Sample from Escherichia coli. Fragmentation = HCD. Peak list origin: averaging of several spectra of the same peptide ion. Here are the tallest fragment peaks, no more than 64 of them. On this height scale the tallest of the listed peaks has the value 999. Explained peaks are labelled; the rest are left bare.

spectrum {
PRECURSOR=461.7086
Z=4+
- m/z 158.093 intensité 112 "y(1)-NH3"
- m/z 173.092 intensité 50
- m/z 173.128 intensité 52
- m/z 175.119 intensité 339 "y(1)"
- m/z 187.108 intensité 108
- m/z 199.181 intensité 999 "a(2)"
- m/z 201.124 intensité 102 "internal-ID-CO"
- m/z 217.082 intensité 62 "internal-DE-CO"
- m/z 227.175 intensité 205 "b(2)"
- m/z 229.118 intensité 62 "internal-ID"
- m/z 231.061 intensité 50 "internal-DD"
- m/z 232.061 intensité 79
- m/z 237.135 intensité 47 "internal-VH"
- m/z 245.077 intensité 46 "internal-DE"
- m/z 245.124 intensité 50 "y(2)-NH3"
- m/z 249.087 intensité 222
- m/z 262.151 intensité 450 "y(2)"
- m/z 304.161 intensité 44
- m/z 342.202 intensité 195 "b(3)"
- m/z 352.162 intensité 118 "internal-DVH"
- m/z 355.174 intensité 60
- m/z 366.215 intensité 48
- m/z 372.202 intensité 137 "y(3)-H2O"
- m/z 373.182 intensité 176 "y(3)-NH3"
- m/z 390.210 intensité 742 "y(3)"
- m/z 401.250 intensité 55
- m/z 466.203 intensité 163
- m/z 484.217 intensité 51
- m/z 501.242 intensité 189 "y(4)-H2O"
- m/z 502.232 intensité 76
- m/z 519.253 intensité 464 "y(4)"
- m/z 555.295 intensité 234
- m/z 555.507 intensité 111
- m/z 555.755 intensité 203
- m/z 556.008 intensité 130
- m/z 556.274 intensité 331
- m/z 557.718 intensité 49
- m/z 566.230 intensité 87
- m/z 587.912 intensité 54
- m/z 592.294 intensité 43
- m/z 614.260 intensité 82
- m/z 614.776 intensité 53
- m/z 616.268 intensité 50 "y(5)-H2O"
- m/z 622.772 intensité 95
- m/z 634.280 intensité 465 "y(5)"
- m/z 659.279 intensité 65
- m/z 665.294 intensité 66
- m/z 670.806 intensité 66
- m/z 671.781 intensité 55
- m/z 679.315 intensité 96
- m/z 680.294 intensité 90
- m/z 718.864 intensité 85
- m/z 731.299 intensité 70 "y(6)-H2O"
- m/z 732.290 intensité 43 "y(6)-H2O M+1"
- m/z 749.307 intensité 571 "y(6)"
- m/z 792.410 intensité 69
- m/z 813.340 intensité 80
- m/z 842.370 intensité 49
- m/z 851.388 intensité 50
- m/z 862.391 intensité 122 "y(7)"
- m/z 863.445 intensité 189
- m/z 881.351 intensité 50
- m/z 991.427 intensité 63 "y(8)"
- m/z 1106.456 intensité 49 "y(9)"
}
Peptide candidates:
1. LIDVHC[Carbamidomethyl]DEIDDEQSR (99%)
Modifications: carbamidomethylation on C6 | Elemental formula: C74H118N22O31S | Theoretical neutral mass: 1842.8054 Da